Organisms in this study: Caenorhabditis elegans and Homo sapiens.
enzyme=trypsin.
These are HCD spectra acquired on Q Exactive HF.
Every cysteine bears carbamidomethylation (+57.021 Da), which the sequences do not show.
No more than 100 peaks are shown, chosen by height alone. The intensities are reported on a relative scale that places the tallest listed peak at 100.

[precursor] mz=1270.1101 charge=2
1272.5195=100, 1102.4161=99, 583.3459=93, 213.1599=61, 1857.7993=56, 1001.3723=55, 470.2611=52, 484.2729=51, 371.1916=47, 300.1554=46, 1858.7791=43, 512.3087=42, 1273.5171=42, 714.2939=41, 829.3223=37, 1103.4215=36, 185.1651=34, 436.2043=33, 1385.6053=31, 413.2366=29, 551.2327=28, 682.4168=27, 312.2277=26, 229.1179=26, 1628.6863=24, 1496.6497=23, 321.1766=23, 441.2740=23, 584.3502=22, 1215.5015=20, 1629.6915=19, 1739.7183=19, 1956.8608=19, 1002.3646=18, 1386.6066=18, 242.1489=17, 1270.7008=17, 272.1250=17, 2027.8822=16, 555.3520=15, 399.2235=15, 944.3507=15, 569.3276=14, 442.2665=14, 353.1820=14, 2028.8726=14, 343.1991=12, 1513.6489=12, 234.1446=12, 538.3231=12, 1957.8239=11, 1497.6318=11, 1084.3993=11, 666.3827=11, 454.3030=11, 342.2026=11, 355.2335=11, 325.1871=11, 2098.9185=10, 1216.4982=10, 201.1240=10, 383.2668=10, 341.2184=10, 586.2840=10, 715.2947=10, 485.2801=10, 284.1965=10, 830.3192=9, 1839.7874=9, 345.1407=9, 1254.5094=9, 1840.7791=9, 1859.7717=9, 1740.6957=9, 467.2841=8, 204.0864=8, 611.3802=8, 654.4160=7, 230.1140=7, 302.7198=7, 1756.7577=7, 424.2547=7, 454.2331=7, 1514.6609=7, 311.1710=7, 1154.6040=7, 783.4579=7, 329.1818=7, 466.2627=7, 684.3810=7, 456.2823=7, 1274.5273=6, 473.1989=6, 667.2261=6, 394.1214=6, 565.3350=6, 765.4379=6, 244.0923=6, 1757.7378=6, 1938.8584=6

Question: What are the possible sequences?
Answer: VIVEAAVTQDQLGITGDDYDDSSK
How sure: 99%

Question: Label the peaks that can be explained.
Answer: 234.1446 y2; 321.1766 y3; 436.2043 y4; 551.2327 y5; 714.2939 y6; 829.3223 y7; 944.3507 y8; 1001.3723 y9; 1102.4161 y10; 1215.5015 y11; 1272.5195 y12; 1385.6053 y13; 1513.6489 y14; 1628.6863 y15; 1756.7577 y16; 1857.7993 y17; 1956.8608 y18; 2027.8822 y19; 2098.9185 y20; 213.1599 b2; 312.2277 b3; 441.2740 b4; 512.3087 b5; 583.3459 b6; 682.4168 b7; 783.4579 b8; 1154.6040 b11; 1084.3993 y10-H2O; 1254.5094 y12-H2O; 1496.6497 y14-NH3; 1739.7183 y16-NH3; 1839.7874 y17-H2O; 1938.8584 y18-H2O; 565.3350 b6-H2O; 185.1651 a2; 555.3520 a6; 654.4160 a7; 201.1240 internal VT; 229.1179 internal VE; 230.1140 internal TQ; 242.1489 internal QL; 244.0923 internal QD; 272.1250 internal EAA; 284.1965 internal LGI; 300.1554 internal VEA; 311.1710 internal VTQ-H2O; 329.1818 internal VTQ; 342.2026 internal IVE; 343.1991 internal AAVT; 345.1407 internal TQD; 371.1916 internal VEAA; 394.1214 internal DDY; 413.2366 internal IVEA; 473.1989 internal TQDQ; 584.3502 b6 isotope; 715.2947 y6 isotope; 830.3192 y7 isotope; 1103.4215 y10 isotope; 1216.4982 y11 isotope; 1273.5171 y12 isotope; 1274.5273 y12 2nd isotope; 1386.6066 y13 isotope; 1514.6609 y14 isotope; 1629.6915 y15 isotope; 1840.7791 y17-H2O isotope; 2028.8726 y19 isotope

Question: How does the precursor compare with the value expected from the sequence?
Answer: A theoretical m/z of 1270.1059 puts the error at +3.3 ppm.